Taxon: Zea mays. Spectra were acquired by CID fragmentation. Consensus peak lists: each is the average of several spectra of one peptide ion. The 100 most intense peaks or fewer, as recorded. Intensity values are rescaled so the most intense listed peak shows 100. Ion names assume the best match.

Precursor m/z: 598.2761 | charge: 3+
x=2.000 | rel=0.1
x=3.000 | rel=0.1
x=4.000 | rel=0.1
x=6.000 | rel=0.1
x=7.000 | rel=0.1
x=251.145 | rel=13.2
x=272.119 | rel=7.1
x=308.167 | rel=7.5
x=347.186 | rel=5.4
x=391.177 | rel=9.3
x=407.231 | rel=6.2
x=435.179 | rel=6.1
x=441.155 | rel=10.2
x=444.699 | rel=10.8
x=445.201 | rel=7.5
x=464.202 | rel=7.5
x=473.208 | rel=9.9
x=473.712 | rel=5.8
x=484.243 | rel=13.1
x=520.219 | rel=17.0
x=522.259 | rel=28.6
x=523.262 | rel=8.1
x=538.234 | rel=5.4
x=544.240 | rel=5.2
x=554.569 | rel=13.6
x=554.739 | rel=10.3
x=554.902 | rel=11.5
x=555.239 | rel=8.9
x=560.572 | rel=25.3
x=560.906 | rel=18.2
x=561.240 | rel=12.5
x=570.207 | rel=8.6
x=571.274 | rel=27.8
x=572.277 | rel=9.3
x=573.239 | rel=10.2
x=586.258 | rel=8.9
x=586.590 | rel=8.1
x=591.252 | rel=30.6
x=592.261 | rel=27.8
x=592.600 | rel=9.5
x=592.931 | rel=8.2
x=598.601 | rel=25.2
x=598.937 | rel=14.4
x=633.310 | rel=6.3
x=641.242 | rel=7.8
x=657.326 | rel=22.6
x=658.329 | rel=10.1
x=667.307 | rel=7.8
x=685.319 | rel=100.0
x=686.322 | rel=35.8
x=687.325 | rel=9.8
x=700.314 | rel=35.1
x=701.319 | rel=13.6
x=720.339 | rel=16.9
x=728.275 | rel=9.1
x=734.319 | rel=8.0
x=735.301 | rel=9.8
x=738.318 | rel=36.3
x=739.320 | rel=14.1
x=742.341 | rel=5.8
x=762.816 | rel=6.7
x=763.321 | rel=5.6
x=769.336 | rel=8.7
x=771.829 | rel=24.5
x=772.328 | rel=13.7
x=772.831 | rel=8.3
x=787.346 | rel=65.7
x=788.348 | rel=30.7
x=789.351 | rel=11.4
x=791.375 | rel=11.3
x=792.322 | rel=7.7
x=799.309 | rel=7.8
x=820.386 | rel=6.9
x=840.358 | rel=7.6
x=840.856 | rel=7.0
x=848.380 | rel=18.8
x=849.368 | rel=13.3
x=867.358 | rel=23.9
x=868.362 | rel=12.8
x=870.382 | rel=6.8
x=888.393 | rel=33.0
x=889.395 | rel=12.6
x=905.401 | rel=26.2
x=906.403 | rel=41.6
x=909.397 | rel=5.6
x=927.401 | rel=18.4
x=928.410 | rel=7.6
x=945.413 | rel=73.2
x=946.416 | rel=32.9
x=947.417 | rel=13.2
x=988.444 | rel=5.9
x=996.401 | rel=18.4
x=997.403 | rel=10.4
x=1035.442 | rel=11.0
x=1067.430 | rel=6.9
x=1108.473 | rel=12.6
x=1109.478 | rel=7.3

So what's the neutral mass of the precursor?
1791.806 Da, which is the difference m/z − 1.00728 multiplied by 3.

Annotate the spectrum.
- y3+, 347.186
- y4+, 484.243
- y5+, 571.274
- y6+, 700.314
- y7+, 787.346
- y8+, 888.393
- y8++, 444.699
- y9+, 945.413
- y9++, 473.208
- y10+, 1108.473
- y10++, 554.739
- y14++, 771.829
- y15++, 840.358
- y15+++, 560.572
- b2+, 251.145
- b3+, 308.167
- b4+, 407.231
- b5+, 522.259
- b6+, 685.319
- b7+, 848.380
- b8+, 905.401
- y7-H2O+, 769.336
- y8-H2O+, 870.382
- y9-H2O+, 927.401
- y9-H2O++, 464.202
- y14-H2O++, 762.816
- b6-H2O+, 667.307
- b9-H2O+, 988.444
- b10-H2O++, 538.234
- a6+, 657.326
- a7+, 820.386
- internal-GVD, 272.119
- internal-GVDY, 435.179
- y8++ 13C, 445.201
- y9++ 13C, 473.712
- b5+ 13C, 523.262
- y10++ 13C, 555.239
- y15+++ 13C, 560.906
- y15+++ 13C2, 561.240
- y5+ 13C, 572.277
- a6+ 13C, 658.329
- b6+ 13C, 686.322
- b6+ 13C2, 687.325
- y6+ 13C, 701.319
- y14-H2O++ 13C, 763.321
- y14++ 13C, 772.328
- y14++ 13C2, 772.831
- y7+ 13C, 788.348
- y7+ 13C2, 789.351
- y15++ 13C, 840.856
- y8+ 13C, 889.395
- y9-H2O+ 13C, 928.410
- y9+ 13C, 946.416
- y9+ 13C2, 947.417
- y10+ 13C, 1109.478

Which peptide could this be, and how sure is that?
IHGVDYYGTSESHEAK, probability 99%